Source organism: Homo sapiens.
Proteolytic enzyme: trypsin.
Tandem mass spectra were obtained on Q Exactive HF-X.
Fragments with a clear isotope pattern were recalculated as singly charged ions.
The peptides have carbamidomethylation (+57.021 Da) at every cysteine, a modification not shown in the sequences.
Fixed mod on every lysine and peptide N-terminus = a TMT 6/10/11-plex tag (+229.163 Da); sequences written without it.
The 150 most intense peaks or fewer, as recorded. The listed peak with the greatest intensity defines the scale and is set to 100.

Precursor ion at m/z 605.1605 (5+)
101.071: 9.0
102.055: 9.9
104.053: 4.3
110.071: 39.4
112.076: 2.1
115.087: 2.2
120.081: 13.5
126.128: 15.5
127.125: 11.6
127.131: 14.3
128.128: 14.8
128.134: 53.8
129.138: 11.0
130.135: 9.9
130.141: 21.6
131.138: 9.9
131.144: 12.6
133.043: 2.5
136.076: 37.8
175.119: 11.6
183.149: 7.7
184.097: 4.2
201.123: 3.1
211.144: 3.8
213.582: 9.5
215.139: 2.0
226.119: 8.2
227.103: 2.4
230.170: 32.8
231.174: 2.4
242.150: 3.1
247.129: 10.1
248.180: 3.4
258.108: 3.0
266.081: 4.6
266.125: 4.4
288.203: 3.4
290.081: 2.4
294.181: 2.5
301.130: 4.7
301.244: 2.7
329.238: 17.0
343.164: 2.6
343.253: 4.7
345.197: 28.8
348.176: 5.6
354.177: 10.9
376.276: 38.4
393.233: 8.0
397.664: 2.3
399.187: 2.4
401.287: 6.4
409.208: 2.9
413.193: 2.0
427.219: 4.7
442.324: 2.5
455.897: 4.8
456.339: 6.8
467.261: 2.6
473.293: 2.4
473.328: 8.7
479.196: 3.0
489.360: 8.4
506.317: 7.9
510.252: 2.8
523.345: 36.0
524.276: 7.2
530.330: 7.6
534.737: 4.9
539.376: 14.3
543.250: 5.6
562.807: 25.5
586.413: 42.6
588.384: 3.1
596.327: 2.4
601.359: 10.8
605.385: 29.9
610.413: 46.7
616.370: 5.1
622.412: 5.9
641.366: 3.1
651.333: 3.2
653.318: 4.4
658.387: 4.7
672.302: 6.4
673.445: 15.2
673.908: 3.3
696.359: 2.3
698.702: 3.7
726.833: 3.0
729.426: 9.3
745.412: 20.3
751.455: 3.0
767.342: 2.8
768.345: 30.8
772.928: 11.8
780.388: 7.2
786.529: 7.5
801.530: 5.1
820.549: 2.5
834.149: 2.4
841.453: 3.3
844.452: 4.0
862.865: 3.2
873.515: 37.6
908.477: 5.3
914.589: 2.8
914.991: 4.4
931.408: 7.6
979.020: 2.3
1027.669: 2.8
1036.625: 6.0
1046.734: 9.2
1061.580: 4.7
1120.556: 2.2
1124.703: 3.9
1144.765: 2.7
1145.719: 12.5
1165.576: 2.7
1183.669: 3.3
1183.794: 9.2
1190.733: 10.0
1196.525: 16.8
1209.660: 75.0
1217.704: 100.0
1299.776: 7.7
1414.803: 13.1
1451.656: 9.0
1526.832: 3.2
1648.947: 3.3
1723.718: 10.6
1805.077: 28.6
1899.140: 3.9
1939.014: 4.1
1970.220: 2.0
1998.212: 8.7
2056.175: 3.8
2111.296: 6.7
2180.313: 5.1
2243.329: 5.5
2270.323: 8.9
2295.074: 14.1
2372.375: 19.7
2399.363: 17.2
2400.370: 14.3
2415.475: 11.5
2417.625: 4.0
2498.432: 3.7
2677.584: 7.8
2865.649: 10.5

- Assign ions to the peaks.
  376.276 y1+
523.345 y2+
622.412 y3+
751.455 y4+
1805.077 y11+
2677.584 y16+
345.197 b1+
1217.704 b6+
1899.140 b10+
1998.212 b11+
2111.296 b12+
506.317 y2-NH3+
1970.220 a11+
873.515 internal-PFRKD
102.055 Imm-E
120.081 Imm-F
133.043 Imm-C(cam)
230.170 tag ion
126.128 tag reporter
127.125 tag reporter
127.131 tag reporter
128.128 tag reporter
128.134 tag reporter
129.138 tag reporter
130.135 tag reporter
130.141 tag reporter
131.138 tag reporter
131.144 tag reporter
231.174 tag ion iso1

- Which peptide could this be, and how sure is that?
  DPFRKDPNKLVLCEVFK 99%